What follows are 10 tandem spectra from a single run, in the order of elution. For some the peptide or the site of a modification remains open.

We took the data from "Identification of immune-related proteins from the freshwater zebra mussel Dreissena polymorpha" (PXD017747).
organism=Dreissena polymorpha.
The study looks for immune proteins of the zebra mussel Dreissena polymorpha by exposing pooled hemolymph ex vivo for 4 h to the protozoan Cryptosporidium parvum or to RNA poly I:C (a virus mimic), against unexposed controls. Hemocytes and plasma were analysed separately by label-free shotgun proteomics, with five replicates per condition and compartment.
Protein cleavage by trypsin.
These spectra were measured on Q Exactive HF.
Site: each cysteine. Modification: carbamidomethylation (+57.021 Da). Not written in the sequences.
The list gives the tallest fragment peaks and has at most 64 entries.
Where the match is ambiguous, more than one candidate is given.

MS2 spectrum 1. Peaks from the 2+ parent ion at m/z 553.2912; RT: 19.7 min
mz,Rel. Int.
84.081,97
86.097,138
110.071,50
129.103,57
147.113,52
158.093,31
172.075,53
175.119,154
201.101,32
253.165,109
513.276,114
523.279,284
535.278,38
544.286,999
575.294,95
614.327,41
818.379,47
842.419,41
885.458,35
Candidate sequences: not identified
Measured neutral mass: 1104.568 Da

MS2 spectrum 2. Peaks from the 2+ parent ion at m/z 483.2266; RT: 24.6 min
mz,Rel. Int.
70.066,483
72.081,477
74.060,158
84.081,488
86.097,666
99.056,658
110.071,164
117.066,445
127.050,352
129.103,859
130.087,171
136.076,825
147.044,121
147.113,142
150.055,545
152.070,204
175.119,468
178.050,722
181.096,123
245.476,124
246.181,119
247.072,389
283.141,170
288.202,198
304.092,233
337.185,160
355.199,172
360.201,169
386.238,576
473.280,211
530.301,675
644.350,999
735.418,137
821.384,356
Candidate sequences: not identified
Measured neutral mass: 964.439 Da

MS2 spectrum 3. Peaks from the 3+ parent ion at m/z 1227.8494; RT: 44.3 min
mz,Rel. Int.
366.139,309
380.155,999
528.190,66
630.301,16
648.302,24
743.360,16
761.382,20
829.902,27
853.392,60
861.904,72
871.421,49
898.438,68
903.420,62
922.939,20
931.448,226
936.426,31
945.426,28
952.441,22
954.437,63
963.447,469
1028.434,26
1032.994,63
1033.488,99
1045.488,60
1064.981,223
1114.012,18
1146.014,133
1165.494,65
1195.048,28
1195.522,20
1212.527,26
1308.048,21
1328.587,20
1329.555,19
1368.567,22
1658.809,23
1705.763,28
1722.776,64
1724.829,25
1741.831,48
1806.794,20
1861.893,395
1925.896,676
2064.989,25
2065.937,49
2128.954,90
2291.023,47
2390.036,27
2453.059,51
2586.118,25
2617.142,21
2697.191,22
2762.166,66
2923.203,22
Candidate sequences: no confident match
Measured neutral mass: 3680.526 Da

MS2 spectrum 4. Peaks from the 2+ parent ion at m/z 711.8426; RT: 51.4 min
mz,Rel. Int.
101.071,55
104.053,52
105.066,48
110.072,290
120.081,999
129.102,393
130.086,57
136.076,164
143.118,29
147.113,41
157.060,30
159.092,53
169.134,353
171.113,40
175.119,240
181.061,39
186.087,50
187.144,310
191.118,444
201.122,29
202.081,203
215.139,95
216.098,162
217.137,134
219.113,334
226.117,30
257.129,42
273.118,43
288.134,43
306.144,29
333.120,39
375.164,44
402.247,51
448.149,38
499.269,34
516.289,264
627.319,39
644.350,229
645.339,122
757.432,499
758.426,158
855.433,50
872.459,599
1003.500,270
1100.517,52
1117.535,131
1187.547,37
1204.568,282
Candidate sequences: unassigned
Measured neutral mass: 1421.671 Da

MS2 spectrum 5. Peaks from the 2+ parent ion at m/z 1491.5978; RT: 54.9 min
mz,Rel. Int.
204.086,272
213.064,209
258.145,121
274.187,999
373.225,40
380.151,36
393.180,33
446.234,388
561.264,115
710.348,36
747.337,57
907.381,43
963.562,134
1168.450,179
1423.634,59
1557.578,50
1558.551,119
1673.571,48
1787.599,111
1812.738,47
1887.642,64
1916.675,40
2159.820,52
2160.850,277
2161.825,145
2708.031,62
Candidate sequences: unidentified
Measured neutral mass: 2981.181 Da

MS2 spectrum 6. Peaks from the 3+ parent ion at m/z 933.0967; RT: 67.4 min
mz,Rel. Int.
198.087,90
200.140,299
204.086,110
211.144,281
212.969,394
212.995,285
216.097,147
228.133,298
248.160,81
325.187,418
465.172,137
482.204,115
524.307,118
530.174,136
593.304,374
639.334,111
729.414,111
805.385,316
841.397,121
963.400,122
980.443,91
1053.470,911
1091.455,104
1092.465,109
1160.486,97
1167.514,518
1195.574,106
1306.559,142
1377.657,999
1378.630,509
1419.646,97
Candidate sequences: unassigned
Measured neutral mass: 2796.268 Da

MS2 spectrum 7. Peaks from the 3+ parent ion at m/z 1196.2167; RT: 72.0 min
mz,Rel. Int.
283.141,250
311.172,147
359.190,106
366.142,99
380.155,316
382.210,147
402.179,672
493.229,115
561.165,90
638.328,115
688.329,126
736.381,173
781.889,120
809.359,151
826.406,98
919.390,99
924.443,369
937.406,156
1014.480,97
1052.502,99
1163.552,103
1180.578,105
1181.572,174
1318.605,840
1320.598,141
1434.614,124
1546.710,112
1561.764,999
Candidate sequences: none found
Measured neutral mass: 3585.628 Da

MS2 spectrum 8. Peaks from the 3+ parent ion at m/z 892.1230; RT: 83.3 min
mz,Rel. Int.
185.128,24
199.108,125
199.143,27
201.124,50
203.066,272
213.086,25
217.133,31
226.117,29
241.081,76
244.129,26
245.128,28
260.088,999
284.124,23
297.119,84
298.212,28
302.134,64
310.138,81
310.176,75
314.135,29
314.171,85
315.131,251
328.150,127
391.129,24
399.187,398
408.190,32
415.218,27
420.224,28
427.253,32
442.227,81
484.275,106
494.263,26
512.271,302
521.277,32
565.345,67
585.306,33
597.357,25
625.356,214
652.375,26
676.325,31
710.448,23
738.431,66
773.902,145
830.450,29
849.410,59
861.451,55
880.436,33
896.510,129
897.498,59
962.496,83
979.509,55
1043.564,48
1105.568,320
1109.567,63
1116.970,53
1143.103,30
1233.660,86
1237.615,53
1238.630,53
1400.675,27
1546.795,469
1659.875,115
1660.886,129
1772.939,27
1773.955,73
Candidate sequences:
1) SDGMPTEAIILPTDKPFYLFQYK: high
Formula: C126H188N26O36S
Matched intensity: 73%
Organism: Dreissena polymorpha
Measured neutral mass: 2673.347 Da
Identified fragments: 260.088 (b_3+); 1546.795 (y_12+); 399.187 (int PTEA); 1105.568 (y_8+); 512.271 (int PTEAI); 203.066 (b_2+); 625.356 (int PTEAII); 773.902 (y_12++); 1660.886 (y_13+ iso1); 328.150 (int PTE); 199.108 (int PT); 1659.875 (y_13+); 1233.660 (y_9+); 314.171 (int EAI); 310.138 (int PTE-H2O); 442.227 (int PTDK); 310.176 (y_2+); 302.134 (int TEA); 861.451 (y_6+); 1043.564 (y_17++); 585.306 (y_4+); 408.190 (int PFY); 521.277 (int PFYL); 427.253 (int EAII); 217.133 (int PF-CO); 314.135 (int PTD); 830.450 (y_13++); 298.212 (int AII); 420.224 (y_3-H2O+); 245.128 (int PF); 415.218 (int TEAI); 244.129 (int DK); 185.128 (int AI); 391.129 (b_4+); 284.124 (int TEA-H2O)

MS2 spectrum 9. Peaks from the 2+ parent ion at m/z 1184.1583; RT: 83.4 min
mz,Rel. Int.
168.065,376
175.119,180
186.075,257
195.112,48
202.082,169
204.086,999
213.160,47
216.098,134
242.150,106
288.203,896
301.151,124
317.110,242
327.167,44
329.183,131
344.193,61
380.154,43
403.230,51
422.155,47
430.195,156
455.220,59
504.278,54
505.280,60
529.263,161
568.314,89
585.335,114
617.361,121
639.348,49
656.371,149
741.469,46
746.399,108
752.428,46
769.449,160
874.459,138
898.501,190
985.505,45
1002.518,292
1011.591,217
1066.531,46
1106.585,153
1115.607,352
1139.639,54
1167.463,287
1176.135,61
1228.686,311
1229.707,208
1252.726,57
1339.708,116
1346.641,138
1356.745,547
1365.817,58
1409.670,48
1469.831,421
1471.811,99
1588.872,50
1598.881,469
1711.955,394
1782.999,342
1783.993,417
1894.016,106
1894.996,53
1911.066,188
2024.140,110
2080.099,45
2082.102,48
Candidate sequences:
1) KSQLQALEIQLLQQELTDLR: fairly high
Formula: C103H179N29O34
Matched intensity: 64%
Organism: Dreissena polymorpha
Measured neutral mass: 2366.302 Da
Identified fragments: 288.203 (y_2+); 1356.745 (y_11+); 1598.881 (y_13+); 1469.831 (y_12+); 1783.993 (y_15+ iso1); 1711.955 (y_14+); 1115.607 (y_9+); 1782.999 (y_15+); 1228.686 (y_10+); 1002.518 (y_8+); 1011.591 (b_9+); 898.501 (b_8+); 1911.066 (y_16+); 175.119 (y_1+); 769.449 (b_7+); 656.371 (b_6+); 874.459 (y_7+); 216.098 (int SQ); 329.183 (int SQL); 617.361 (y_5+); 1339.708 (y_11-NH3+); 585.335 (b_5+); 2024.140 (y_17+); 746.399 (y_6+); 242.150 (int QL); 1894.016 (y_16-NH3+); 568.314 (b_5-NH3+); 344.193 (b_3+); 1365.817 (b_12+); 1252.726 (b_11+); 1139.639 (b_10+); 504.278 (y_4+); 403.230 (y_3+); 639.348 (b_6-NH3+); 752.428 (b_7-NH3+); 985.505 (y_8-NH3+); 327.167 (b_3-NH3+)

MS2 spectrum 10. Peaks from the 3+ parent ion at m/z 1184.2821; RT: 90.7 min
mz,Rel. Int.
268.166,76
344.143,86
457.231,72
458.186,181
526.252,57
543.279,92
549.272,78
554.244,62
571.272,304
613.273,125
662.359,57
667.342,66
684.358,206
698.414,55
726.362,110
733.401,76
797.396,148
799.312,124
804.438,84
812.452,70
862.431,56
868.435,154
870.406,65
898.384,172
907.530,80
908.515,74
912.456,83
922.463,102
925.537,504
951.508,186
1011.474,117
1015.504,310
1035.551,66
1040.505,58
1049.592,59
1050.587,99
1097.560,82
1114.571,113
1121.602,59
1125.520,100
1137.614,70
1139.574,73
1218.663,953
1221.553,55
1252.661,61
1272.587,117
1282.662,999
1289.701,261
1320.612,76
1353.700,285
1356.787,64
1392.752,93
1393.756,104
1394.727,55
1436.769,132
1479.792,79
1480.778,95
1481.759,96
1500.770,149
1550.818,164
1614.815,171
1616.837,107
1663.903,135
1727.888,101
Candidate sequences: no reliable match
Measured neutral mass: 3549.824 Da
Several fragments fit a peptide of similar m/z: NIDDLIKIPDGTGEQNVLNFAPAVFAALYM[Oxidation]QR, 3+, precursor 1183.95. Ions: 458.186 (b_4+); 571.272 (b_5+); 613.273 (y_4+); 684.358 (b_6+); 726.362 (y_5+); 797.396 (y_6+); 812.452 (b_7+); 868.435 (y_7+); 925.537 (b_8+); 1015.504 (y_8+); 1114.571 (y_9+); 1137.614 (b_10+); 1282.662 (y_11+); 1353.700 (y_12+); 1500.770 (y_13+); 1614.815 (y_14+); 1727.888 (y_15+)